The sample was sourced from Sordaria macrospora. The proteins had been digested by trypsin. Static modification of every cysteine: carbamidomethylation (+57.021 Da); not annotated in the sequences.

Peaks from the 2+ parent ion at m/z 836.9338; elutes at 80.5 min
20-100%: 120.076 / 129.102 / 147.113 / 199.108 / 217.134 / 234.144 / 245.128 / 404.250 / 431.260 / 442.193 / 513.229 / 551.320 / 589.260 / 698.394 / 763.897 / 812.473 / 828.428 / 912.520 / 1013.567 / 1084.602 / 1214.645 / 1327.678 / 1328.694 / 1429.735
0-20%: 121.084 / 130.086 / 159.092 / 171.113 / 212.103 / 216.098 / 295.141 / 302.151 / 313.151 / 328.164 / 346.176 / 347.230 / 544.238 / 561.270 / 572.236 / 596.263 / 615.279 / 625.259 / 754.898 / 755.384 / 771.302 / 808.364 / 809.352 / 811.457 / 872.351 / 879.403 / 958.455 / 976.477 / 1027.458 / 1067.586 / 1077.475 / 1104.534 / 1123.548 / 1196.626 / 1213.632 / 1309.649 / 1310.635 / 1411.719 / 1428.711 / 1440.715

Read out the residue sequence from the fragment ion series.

With a charge of 2+, the precursor at m/z 836.9338 amounts to 1671.853 Da as a neutral molecule.

The y ions, taken from the C-terminus, build up from water plus a proton (19.018):
y1 147.113: +128.095 = K
y2 234.144: +87.031 = S
y3 347.230: +113.086 = L/I
y4 404.250: +57.020 = G
y5 551.320: +147.070 = F
y6 698.394: +147.074 = F
y8 912.520: +214.126 = a mass that would fit L/I + T
y9 1013.567: +101.047 = T
y10 1084.602: +71.035 = A
y11 1213.632: +129.030 = E
y12 1327.678: +114.046 = N
Gap from the last y ion to MH+: 345.18 = a gap, not read here

b ladder, read from the N-terminal end, beginning with a proton (1.007):
b2 245.128: +244.121 = a mass that would fit F + P, or L/I + M
b3 346.176: +101.048 = T
b5 589.260: +243.084 = a mass that would fit D + Q, or E + N, or G + W

What the steps support is [244.121 Da]TNEAT[214.126 Da]FFGLSK; they leave the rest open. L = Leu or Ile.

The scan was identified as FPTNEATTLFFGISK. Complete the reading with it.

- FP: calculated 244.121, observed 244.121
- TL: calculated 214.132, observed 214.126
Whole peptide: calculated 1671.851 Da, measured 1671.853.

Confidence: very high
Assigned peaks: 129.102: y1-H2O, 130.086: y1-NH3, 147.113: y1, 171.113: GI internal, 199.108: PT internal, 216.098: TN internal, 217.134: a2, 234.144: y2, 245.128: b2, 295.141: PTN-H2O internal, 313.151: PTN internal, 328.164: b3-H2O, 346.176: b3, 347.230: y3, 404.250: y4, 442.193: PTNE internal, 513.229: PTNEA internal, 551.320: y5, 561.270: a5, 572.236: b5-NH3, 589.260: b5, 698.394: y6, 811.457: y7, 828.428: p-NH3 2+, 912.520: y8, 958.455: b9-NH3, 1013.567: y9, 1067.586: y10-NH3, 1084.602: y10, 1104.534: b10-H2O, 1196.626: y11-NH3, 1213.632: y11, 1327.678: y12, 1411.719: y13-NH3